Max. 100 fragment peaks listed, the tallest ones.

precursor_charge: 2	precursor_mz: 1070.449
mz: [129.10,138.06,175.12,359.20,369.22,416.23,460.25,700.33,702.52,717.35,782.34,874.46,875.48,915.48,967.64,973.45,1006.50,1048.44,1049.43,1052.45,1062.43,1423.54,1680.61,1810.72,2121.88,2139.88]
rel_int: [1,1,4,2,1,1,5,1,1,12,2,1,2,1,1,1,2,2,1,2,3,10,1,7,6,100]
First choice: LSEGSQPAEEEEDQETPSR and a sodium ion in place of a proton (+21.982 Da), position not fixed by the fragments (confidence 40%)
Identified fragments:
175.12  y1
359.20  y3
460.25  y4
700.33  y6-NH3
717.35  y6
1423.54  b13
1810.72  y16
2139.88  prec

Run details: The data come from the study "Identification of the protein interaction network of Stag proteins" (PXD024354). The sample originates from Homo sapiens. The study maps chromatin-bound STAG1 (SA1) interaction partners in HCT116 cells with and without acute auxin-induced RAD21 (cohesin) degradation. SA1 immunoprecipitations from untreated, auxin-treated, control siRNA and SA1 siRNA cells, plus IgG mock pulldowns, were compared by label-free quantification in three biological replicates. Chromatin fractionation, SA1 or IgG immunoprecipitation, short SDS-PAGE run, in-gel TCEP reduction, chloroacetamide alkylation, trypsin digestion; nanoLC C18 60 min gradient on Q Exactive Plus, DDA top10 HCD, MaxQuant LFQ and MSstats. Sample conditions: strain: HCT116 RAD21-mAID-mClover OsTIR1; material: chromatin-bound protein immunoprecipitate. Peptides were produced with trypsin as the protease. Fragment peaks have been charge-reduced to 1+ wherever their charge could be determined.